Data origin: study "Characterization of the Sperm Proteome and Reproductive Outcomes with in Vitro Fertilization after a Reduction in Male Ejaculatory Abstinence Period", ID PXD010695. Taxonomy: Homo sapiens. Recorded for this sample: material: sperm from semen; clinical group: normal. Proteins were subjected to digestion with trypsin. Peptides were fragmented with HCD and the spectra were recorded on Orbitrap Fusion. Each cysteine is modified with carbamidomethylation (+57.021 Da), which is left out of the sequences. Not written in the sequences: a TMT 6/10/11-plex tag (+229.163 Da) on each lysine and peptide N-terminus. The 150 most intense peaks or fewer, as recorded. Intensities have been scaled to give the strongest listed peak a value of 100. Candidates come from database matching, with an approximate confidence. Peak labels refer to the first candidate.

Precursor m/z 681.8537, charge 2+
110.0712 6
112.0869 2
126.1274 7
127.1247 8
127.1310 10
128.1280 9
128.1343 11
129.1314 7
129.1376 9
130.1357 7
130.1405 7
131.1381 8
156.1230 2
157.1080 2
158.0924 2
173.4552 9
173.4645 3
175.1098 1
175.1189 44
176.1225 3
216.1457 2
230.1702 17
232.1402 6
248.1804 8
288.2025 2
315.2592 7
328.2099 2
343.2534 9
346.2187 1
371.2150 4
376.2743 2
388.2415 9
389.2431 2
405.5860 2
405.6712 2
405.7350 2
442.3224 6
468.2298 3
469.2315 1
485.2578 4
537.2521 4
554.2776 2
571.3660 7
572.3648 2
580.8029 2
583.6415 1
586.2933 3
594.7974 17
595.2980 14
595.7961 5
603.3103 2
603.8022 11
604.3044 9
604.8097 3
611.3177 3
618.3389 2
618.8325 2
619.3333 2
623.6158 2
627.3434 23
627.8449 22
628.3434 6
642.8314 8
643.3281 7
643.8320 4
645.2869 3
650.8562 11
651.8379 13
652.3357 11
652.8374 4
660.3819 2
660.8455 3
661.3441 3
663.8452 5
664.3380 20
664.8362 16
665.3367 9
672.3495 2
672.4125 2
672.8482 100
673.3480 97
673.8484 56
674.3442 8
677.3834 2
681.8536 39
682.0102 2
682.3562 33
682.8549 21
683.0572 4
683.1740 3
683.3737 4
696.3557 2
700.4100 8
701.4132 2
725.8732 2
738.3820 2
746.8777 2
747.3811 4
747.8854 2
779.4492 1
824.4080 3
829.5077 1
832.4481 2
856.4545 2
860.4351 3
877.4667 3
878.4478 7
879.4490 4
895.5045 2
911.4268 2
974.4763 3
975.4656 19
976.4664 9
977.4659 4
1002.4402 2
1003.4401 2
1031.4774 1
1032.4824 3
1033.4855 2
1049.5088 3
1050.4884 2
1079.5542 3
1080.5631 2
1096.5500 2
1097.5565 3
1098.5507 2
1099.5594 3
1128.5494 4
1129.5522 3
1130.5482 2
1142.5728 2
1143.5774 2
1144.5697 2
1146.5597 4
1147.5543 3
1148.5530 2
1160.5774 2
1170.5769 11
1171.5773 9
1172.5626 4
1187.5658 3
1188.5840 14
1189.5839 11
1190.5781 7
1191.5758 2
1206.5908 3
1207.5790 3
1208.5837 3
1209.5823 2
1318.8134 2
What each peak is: y1 +R 175.1189 | y3 +GR 388.2415 | b1 +L 343.2534 | b2 +V 442.3224 | b3 +E 571.3660 | b4 +E 700.4100 | b5 +C 860.4351 | b6 +N(+0.98) 975.4656 | b7 +G 1032.4824 | b8 +R 1188.5840 | b8++ 594.7974 | y1-H2O 157.1080 | y1-NH3 158.0924 | y3-NH3 371.2150 | y4-H2O 485.2578 | y8-H2O 1002.4402 | b8-H2O 1170.5769 | a1 315.2592 | a4 672.4125 | a5 832.4481 | parent-H2O++ 672.8482 | parent++ 681.8536 | immonium R-NH3 112.0869 | whole tag 230.1702 | reporter ion 126.1274 | reporter ion 127.1247 | reporter ion 127.1310 | reporter ion 128.1280 | reporter ion 128.1343 | reporter ion 129.1314 | reporter ion 129.1376 | reporter ion 130.1357 | reporter ion 130.1405 | reporter ion 131.1381 | y1 13C 176.1225 | y3 13C 389.2431 | b3 13C 572.3648 | b8++ 13C 595.2980 | b8++ 13C2 595.7961 | parent-H2O++ 13C 673.3480 | parent-H2O++ 13C2 673.8484 | parent-H2O++ 13C3 674.3442 | parent++ 13C 682.3562 | parent++ 13C2 682.8549 | b4 13C 701.4132 | b6 13C 976.4664 | b6 13C2 977.4659 | y8-H2O 13C 1003.4401 | b7 13C 1033.4855 | b8-H2O 13C 1171.5773 | b8 13C 1189.5839 | b8 13C2 1190.5781 | b8 13C3 1191.5758
Best hit: LVEECN(+0.98)GRR (0.99)
Modifications: deamidation on N6
Formula: C52[13C]4H96N17[15N]O19S
Calculated mass: 1361.6924 Da
Bonds covered: 8 of 8
Neutral mass: 1361.693 Da